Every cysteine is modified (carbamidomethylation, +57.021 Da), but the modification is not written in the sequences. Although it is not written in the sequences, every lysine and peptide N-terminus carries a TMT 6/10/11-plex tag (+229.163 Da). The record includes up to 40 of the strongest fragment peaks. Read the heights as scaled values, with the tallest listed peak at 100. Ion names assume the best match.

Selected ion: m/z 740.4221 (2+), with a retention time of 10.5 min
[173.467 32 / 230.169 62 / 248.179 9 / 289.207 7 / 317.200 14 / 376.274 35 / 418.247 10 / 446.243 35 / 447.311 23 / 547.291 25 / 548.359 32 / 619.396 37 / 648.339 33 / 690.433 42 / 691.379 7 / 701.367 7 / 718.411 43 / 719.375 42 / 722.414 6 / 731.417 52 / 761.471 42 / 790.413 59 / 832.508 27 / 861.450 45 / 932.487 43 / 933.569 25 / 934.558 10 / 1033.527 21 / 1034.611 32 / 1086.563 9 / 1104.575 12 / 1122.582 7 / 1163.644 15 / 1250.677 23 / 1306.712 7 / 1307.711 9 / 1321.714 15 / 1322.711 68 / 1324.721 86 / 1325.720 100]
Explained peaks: y1+ +K at 376.274, y2+ +A at 447.311, y3+ +T at 548.359, y4+ +A at 619.396, y5+ +A at 690.433, y6+ +A at 761.471, y7+ +A at 832.508, y9+ +TT at 1034.611, y10+ +E at 1163.644, b1+ +S at 317.200, b2+ +E at 446.243, b3+ +T at 547.291, b4+ +T at 648.339, b5+ +A at 719.375, b6+ +A at 790.413, b7+ +A at 861.450, b8+ +A at 932.487, b9+ +T at 1033.527, b10+ +A at 1104.575, b5-H2O+ at 701.367, b10-H2O+ at 1086.563, a1+ at 289.207, a2+ at 418.247, a5+ at 691.379, p-H2O++ at 731.417, whole tag at 230.169
Rank 1: SETTAAAATAK
How sure: 0.99
Formula: C57[13C]8H112N14[15N]2O22
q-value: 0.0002
Species: Chaetomium thermophilum
Order taken from the database: none

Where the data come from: Sample organism: Thermochaetoides thermophila. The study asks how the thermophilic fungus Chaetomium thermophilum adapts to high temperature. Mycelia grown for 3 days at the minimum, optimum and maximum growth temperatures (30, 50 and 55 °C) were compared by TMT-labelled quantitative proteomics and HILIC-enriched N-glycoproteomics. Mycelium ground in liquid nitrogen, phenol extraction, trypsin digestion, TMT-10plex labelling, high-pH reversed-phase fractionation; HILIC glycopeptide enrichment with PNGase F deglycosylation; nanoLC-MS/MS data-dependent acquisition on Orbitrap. Sample details: strain: CGMCC 3.17990; material: mycelium; medium: CCM medium; time: 3 days growth; temperature: 30, 50 and 55 °C mixed in one TMT set; fraction: 14. The peptides result from digestion with trypsin. MS/MS on Q Exactive Plus, fragmentation by HCD.